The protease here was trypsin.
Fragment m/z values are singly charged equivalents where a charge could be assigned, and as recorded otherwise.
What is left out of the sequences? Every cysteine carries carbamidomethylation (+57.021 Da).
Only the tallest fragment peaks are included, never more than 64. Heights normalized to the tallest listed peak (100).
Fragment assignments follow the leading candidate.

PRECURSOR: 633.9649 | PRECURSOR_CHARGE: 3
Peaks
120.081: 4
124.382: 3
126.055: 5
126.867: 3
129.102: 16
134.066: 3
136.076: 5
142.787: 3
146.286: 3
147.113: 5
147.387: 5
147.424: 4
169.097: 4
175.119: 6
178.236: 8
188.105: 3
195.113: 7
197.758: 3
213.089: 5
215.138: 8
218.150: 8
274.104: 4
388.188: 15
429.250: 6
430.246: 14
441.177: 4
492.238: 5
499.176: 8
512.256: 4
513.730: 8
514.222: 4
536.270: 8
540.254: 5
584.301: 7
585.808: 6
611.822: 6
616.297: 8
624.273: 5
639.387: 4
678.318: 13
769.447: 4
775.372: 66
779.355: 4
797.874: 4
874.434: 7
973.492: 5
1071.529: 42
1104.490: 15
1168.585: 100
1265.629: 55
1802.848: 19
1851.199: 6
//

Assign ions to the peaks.
175.119 -> y1+, 492.238 -> y3+, 678.318 -> y4+, 775.372 -> y5+, 388.188 -> y5++, 874.434 -> y6+, 1104.490 -> y8+, 1802.848 -> y15+, 441.177 -> b5+, 513.730 -> b10++, 797.874 -> b14++, 779.355 -> b8-NH3+

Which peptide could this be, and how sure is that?
- PGGDNVQKDDVPWWMR	99%

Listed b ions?
b5, b10 and b14.

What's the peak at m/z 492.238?
The peak at m/z 492.238 is y3+: the last 3 residues (WMR), charge 1+.

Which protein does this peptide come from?
Calcium channel flower (LOC113501107, A0A7E5WCP3, Trichoplusia ni), residues 14 to 29.

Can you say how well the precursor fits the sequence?
Compared with the calculated m/z (633.9651), the error amounts to -0.3 ppm.